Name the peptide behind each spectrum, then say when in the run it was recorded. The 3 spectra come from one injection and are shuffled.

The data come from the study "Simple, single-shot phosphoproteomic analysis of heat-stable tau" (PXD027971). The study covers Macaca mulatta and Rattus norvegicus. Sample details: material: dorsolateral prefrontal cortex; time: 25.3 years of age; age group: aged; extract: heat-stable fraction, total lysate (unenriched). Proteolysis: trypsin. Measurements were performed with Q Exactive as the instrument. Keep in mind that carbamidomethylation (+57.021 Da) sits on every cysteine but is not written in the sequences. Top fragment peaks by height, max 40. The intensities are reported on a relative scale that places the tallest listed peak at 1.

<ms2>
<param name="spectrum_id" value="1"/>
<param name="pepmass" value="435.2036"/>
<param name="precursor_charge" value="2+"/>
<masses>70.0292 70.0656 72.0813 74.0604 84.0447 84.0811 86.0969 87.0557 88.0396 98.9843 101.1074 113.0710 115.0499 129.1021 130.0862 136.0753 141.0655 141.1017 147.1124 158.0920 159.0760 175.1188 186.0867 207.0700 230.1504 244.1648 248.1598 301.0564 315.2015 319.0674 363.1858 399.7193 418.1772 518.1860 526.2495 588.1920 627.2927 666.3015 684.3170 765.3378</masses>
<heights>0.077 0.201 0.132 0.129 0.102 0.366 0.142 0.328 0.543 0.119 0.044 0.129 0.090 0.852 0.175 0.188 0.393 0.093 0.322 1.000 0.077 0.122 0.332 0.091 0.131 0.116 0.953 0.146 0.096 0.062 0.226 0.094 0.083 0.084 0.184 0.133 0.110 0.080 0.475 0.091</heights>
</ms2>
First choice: NAGTYDTK
Chance of being right: 0.99
Other candidates: none
What each peak is:
- 158.09: a2
- 248.16: y2
- 129.10: y1-H2O
- 88.04: imm D
- 684.32: y6
- 141.07: int GT-H2O
- 84.08: imm K-NH3
- 186.09: b2
- 87.06: a1
- 147.11: y1
- 363.19: y3
- 136.08: imm Y
- 526.25: y4
- 130.09: y1-NH3
- 230.15: y2-H2O
- 74.06: imm T
- 627.29: y5
- 666.30: y6-H2O
- 159.08: int GT
- 101.11: imm K
Eluted at 18.4 min

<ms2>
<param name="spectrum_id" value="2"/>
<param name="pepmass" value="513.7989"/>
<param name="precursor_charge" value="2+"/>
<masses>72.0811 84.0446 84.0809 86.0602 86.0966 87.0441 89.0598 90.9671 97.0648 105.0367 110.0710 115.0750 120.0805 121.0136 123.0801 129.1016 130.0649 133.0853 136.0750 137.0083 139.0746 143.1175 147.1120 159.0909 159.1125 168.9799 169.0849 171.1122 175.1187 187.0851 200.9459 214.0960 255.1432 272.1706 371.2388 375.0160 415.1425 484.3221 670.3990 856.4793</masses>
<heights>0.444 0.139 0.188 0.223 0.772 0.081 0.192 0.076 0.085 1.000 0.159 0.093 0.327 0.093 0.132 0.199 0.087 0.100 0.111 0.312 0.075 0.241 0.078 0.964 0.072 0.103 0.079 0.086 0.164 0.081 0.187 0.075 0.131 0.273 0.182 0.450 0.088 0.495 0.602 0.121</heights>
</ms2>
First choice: GLWWLVPR
Chance of being right: 0.99
Other candidates: none
What each peak is:
- 159.09: imm W
- 86.10: imm L/I
- 670.40: y5
- 484.32: y4
- 72.08: imm V
- 272.17: y2
- 143.12: a2
- 371.24: y3
- 175.12: y1
- 255.14: y2-NH3
- 856.48: y6
- 171.11: b2
Eluted at 158.5 min

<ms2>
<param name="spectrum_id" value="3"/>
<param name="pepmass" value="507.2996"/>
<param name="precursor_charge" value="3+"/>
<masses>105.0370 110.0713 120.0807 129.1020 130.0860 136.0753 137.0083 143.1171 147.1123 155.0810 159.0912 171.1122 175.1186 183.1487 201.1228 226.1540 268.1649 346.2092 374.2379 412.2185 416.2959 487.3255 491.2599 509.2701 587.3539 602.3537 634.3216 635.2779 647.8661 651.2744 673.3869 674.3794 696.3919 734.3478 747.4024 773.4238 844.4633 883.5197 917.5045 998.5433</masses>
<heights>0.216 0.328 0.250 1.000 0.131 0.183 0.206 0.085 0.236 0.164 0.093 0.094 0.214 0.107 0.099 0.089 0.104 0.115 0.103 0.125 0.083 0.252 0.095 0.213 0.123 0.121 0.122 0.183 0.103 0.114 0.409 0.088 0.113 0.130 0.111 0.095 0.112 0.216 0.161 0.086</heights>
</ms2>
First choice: KPPAKDPLADLNIK
Chance of being right: 0.99
Other candidates: none
What each peak is:
- 129.10: y1-H2O
- 673.39: y6
- 487.33: y4
- 147.11: y1
- 883.52: y8
- 509.27: int PPAKD
- 130.09: y1-NH3
- 412.22: int PAKD
- 602.35: y5
- 696.39: y13 2+
- 374.24: y3
- 647.87: y12 2+
- 491.26: y9-NH3 2+
- 226.15: b2
- 998.54: y9
Eluted at 118.7 min